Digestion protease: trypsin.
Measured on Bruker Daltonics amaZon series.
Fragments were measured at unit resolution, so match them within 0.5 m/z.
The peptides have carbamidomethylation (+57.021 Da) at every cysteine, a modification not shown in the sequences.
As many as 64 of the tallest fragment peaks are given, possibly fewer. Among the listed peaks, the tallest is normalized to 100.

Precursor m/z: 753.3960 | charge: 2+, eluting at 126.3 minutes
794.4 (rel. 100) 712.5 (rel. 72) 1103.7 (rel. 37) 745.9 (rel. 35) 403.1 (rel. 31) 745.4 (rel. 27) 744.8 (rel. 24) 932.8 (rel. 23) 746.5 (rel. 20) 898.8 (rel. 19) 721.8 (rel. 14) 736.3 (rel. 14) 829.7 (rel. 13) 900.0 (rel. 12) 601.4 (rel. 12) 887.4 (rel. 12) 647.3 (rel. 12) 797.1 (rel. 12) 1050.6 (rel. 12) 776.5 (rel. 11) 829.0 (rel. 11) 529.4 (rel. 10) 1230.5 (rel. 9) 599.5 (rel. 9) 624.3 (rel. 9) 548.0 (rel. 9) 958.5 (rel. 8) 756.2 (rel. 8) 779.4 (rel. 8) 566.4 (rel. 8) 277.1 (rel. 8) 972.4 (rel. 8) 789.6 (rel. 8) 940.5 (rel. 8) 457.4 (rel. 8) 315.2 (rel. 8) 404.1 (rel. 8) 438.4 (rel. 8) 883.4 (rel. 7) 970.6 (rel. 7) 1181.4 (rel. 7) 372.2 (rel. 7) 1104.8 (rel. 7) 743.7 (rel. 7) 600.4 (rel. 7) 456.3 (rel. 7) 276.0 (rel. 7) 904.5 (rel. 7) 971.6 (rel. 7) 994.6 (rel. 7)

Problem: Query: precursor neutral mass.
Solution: A neutral mass of 1504.777 Da follows from (m/z − 1.00728) × 2.

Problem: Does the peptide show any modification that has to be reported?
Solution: No, nothing to report.

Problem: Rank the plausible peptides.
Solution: RMDYIDINLGPAK [98%]

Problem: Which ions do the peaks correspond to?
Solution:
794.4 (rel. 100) [b6] 712.5 (rel. 72) [y7] 1103.7 (rel. 37) [y10] 745.9 (rel. 35) [n/a] 403.1 (rel. 31) [b3] 745.4 (rel. 27) [n/a] 744.8 (rel. 24) [n/a] 932.8 (rel. 23) [n/a] 746.5 (rel. 20) [n/a] 898.8 (rel. 19) [n/a] 721.8 (rel. 14) [n/a] 736.3 (rel. 14) [n/a] 829.7 (rel. 13) [n/a] 900.0 (rel. 12) [n/a] 601.4 (rel. 12) [n/a] 887.4 (rel. 12) [n/a] 647.3 (rel. 12) [n/a] 797.1 (rel. 12) [n/a] 1050.6 (rel. 12) [n/a] 776.5 (rel. 11) [b6-H2O] 829.0 (rel. 11) [n/a] 529.4 (rel. 10) [n/a] 1230.5 (rel. 9) [n/a] 599.5 (rel. 9) [y6] 624.3 (rel. 9) [n/a] 548.0 (rel. 9) [n/a] 958.5 (rel. 8) [n/a] 756.2 (rel. 8) [n/a] 779.4 (rel. 8) [n/a] 566.4 (rel. 8) [b4] 277.1 (rel. 8) [n/a] 972.4 (rel. 8) [n/a] 789.6 (rel. 8) [n/a] 940.5 (rel. 8) [y9] 457.4 (rel. 8) [n/a] 315.2 (rel. 8) [y3] 404.1 (rel. 8) [b3 13C] 438.4 (rel. 8) [n/a] 883.4 (rel. 7) [n/a] 970.6 (rel. 7) [n/a] 1181.4 (rel. 7) [n/a] 372.2 (rel. 7) [y4] 1104.8 (rel. 7) [y10 13C] 743.7 (rel. 7) [n/a] 600.4 (rel. 7) [n/a] 456.3 (rel. 7) [n/a] 276.0 (rel. 7) [n/a] 904.5 (rel. 7) [n/a] 971.6 (rel. 7) [n/a] 994.6 (rel. 7) [n/a]

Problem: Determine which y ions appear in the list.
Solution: y3, y4, y6, y7, y9 and y10.